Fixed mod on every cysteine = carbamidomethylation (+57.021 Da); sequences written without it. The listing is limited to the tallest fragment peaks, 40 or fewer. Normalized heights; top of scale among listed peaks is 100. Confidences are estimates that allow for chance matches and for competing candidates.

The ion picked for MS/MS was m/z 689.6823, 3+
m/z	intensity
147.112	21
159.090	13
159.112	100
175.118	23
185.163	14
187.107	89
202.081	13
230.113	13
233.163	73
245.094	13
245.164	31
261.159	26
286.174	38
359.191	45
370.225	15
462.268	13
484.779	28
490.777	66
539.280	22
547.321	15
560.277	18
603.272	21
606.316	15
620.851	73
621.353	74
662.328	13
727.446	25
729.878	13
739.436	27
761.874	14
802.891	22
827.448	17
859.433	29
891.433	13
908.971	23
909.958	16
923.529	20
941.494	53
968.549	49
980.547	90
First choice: SVVLM[Oxidation]SHLGRPDGVPM[Oxidation]PDK
Assignment confidence: 0.90
Precursor error: -1.8 ppm | Cleavages seen: 5 of 18 | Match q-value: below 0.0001 | Precursor neutral mass: 2066.025 Da
Fragment matches:
mz,ion
147.112,y1
159.112,a2
187.107,b2
286.174,b3
359.191,y3
539.280,y5-CH4SO
603.272,y5
859.433,y16-CH4SO++
891.433,y16++

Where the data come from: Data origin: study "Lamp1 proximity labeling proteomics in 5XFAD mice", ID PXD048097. The biological material was derived from Mus musculus. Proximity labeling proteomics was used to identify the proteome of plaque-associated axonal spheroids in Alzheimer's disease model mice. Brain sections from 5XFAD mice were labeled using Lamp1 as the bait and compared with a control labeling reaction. Experimental condition: treatment: proximity labeling with Lamp1 bait. Enzyme used for proteolysis: trypsin. The spectra come from Q Exactive, and fragmentation was by HCD.